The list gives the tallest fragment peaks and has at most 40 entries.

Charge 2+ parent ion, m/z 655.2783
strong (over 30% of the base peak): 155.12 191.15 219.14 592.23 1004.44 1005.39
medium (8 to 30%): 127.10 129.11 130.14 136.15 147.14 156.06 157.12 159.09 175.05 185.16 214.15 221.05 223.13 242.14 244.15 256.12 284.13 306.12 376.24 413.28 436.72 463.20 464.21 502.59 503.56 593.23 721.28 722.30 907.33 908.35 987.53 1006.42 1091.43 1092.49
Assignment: M(ox)ASPWEESSNR
P(correct): 0.99
Mods: oxidation on M1
Formula: C53H80N16O21S
Theoretical neutral mass: 1308.5405 Da
Bonds covered: 8 of 10
Protein match: Palmdelphin (Palmd, Q9JHU2)
Observed mass: 1308.542 Da
Stretches of unproven order: M1-A2, S9-N10
Ion assignments:
- 175.05: y1
- 376.24: y3
- 463.20: y4
- 592.23: y5
- 721.28: y6
- 907.33: y7
- 1004.44: y8
- 1091.43: y9
- 219.14: b2
- 306.12: b3
- 157.12: y1-H2O
- 191.15: a2
- 159.09: imm(W)
- 464.21: y4+i
- 593.23: y5+i
- 722.30: y6+i
- 908.35: y7+i
- 1005.39: y8+i
- 1092.49: y9+i

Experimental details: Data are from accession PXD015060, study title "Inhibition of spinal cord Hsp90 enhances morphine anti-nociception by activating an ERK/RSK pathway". Sample source (organism): Mus musculus. The data come from Orbitrap Fusion Lumos. Fragment tolerance: 0.5 m/z.